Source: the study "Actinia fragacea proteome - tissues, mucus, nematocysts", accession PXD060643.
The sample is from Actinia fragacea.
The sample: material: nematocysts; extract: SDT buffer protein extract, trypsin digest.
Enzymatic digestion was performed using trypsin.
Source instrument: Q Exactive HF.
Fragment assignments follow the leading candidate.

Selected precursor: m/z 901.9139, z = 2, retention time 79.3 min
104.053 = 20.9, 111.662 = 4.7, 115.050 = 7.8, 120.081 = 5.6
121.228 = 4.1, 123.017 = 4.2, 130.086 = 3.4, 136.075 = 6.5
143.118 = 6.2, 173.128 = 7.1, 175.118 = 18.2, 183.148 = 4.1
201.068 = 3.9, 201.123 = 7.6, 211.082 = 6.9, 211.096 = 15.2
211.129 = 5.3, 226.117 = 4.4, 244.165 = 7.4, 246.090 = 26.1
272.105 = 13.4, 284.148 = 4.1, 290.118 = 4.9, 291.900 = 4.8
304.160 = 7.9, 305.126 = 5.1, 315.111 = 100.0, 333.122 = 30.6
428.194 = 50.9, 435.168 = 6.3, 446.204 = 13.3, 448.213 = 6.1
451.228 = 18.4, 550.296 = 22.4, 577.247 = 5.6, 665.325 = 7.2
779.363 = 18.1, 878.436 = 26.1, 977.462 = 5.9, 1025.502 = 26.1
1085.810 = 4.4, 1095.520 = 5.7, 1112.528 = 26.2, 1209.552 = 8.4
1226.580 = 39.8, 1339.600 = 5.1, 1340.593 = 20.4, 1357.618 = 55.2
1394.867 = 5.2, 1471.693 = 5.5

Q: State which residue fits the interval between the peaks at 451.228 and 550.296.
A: The gap equals 99.068 and corresponds to valine (V), which has a residue mass of 99.068.

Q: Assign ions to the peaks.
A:
104.053: immonium M
115.050: b1+
120.081: immonium F
173.128: SI-CO internal
175.118: y1+
201.123: SI internal
246.090: b2+
304.160: y2+
305.126: a3+
315.111: b3-H2O+
333.122: b3+
428.194: b4-H2O+
446.204: b4+
451.228: y3+
550.296: y4+
577.247: b5+
665.325: y5+
779.363: y6+
878.436: y7+
1025.502: y8+
1112.528: y9+
1209.552: y10-NH3+
1226.580: y10+
1339.600: y11-H2O+
1340.593: y11-NH3+
1357.618: y11+

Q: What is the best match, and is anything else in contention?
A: {"(carb)-AMSIMNSFVNDVFER": "90%"}

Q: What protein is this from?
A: Histone H4 (LOC116289407, A0A6P8H706, Actinia tenebrosa), residues 159 to 173; the same sequence is also encoded elsewhere (other genes: 11).

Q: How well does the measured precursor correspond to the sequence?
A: The error is +0.3 ppm, given a calculated m/z of 901.9136.

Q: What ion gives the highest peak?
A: m/z 315.111 corresponds to b3-H2O+, i.e. the first 3 residues (AMS), charge 1+ after loss of water.

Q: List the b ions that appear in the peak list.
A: b1, b2, b3, b4 and b5.